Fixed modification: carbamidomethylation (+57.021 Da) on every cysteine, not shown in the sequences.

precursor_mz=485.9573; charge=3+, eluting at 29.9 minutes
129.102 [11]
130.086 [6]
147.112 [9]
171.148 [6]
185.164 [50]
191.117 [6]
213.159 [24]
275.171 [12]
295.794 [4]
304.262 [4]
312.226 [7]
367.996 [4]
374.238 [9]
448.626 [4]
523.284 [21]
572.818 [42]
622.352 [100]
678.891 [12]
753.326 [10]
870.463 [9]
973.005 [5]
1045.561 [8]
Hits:
1) VLVVIGRTDEVGAK - 0.99
Formula: C64H114N18O20
Calculated monoisotopic mass: 1454.8457 Da
Matched intensity: 85%
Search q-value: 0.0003
Precursor neutral mass: 1454.850 Da
Order not fixed by the main ion series: I5-E10, G12-A13
Peak identities: 622.35 y12^2+, 185.16 a2, 572.82 y11^2+, 213.16 b2, 523.28 y10^2+, 678.89 y13^2+, 275.17 y3, 129.10 y1-H2O, 374.24 y4, 147.11 y1, 1045.56 y10, 312.23 b3, 130.09 y1-NH3

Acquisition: Material from Mycolicibacterium smegmatis was analysed. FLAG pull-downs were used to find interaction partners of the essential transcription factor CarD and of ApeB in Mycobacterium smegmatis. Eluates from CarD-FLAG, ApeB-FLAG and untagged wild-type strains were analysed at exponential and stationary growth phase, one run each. Conditions of this sample: material: cells; genotype: ApeB-FLAG; treatment: anhydrotetracycline induction; dose: 10 ng/mL anhydrotetracycline; time: exponential phase (6 h); medium: Middlebrook 7H9 with 0.2% glycerol and 0.05% Tween 80; extract: anti-FLAG immunoprecipitation eluate. The proteins were cleaved with trypsin. Tandem mass spectra were obtained on Orbitrap Fusion Lumos by means of HCD fragmentation.